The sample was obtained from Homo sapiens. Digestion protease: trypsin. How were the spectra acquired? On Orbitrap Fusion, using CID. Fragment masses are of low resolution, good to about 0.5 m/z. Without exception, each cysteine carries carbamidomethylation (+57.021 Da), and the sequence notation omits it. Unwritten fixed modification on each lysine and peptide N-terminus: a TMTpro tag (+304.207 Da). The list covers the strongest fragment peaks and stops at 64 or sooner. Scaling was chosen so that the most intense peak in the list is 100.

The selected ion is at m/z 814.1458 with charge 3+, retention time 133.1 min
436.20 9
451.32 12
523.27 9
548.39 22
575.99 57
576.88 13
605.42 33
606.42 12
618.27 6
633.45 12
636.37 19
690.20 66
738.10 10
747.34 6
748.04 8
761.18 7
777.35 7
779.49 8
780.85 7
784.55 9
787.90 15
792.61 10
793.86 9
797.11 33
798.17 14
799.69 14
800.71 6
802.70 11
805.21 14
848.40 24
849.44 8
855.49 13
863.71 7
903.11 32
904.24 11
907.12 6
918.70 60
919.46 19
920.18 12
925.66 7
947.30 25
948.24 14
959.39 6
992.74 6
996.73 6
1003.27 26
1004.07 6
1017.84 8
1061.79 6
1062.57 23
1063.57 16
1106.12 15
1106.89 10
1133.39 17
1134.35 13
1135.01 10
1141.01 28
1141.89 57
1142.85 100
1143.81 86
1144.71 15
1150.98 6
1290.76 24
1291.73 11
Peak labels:
| m/z | ion |
|---|---|
| 436.20 | b1 |
| 451.32 | y1 |
| 523.27 | b2 |
| 548.39 | y2 |
| 575.99 | y5++ |
| 605.42 | y3 |
| 606.42 | y3 isotope |
| 633.45 | y6++ |
| 636.37 | b3 |
| 690.20 | y7++ |
| 747.34 | y8++ |
| 797.11 | y9++ |
| 848.40 | b5 |
| 849.44 | b5 isotope |
| 903.11 | y11++ |
| 918.70 | b11++ |
| 947.30 | b12++ |
| 1003.27 | y13++ |
| 1062.57 | b7 |
| 1063.57 | b7 isotope |
| 1150.98 | y5 |
| 1290.76 | b9 |
| 1291.73 | b9 isotope |
Assignment: MSLPDVDLDLKGPK (prob. 99%)
Chemical formula: C91[13C]21H189N19[15N]6O31S | Calculated mass: 2439.4229 Da | Error: -3.0 ppm | Intensity explained: 46% | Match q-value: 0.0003 | From protein: Neuroblast differentiation-associated protein AHNAK (AHNAK, Q09666) | Protein positions: 1067-1080 | Protein's organism: Homo sapiens